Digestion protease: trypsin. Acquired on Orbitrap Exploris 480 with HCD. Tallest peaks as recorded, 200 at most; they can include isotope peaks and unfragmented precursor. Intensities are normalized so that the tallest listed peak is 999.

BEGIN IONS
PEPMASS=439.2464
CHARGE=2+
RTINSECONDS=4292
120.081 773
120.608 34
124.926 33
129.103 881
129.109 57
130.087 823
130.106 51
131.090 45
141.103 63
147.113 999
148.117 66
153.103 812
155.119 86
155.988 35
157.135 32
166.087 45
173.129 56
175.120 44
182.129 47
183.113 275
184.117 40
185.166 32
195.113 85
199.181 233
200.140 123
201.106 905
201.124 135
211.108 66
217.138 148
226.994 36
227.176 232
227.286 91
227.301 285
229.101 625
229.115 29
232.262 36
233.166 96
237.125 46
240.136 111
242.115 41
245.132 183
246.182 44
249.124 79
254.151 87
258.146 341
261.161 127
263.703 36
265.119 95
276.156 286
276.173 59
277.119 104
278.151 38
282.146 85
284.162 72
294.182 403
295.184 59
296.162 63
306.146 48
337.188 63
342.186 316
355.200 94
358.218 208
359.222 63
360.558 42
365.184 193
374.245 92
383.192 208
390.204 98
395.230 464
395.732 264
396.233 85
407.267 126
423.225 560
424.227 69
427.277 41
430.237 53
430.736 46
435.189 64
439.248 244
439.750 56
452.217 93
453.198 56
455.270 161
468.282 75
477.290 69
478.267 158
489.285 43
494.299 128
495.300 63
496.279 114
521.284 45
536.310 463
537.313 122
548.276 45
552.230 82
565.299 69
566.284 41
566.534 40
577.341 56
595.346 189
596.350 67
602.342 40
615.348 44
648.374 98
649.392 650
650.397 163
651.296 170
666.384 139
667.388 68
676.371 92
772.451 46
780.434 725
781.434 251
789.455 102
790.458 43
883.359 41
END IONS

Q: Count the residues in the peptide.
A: 7 residues in total.

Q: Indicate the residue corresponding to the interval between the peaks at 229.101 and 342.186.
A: gap=113.085; residue=leucine or isoleucine (L/I); residue mass=113.084

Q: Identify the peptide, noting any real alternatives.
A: PMILFEK (0.99)

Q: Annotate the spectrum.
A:
- 120.081: Imm-F
- 129.103: y1-18
- 130.087: y1-17
- 130.106: y1-18 isotope
- 131.090: y1-17 isotope
- 147.113: y1
- 148.117: y1 isotope
- 199.181: int(IL-28)
- 201.106: a2
- 217.138: int(MI-28)
- 227.176: int(IL)
- 229.101: b2
- 233.166: int(LF-28)
- 245.132: int(MI)
- 249.124: int(FE-28)
- 258.146: y2-18
- 261.161: int(LF)
- 276.156: y2
- 277.119: int(FE)
- 342.186: b3
- 358.218: int(MIL)
- 359.222: int(MIL) isotope
- 374.245: int(ILF)
- 390.204: int(LFE)
- 423.225: y3
- 424.227: y3 isotope
- 427.277: a4
- 439.248: prec(2+)
- 439.750: prec(2+) isotope
- 455.270: b4
- 536.310: y4
- 537.313: y4 isotope
- 602.342: b5
- 649.392: y5
- 650.397: y5 isotope
- 780.434: y6
- 781.434: y6 isotope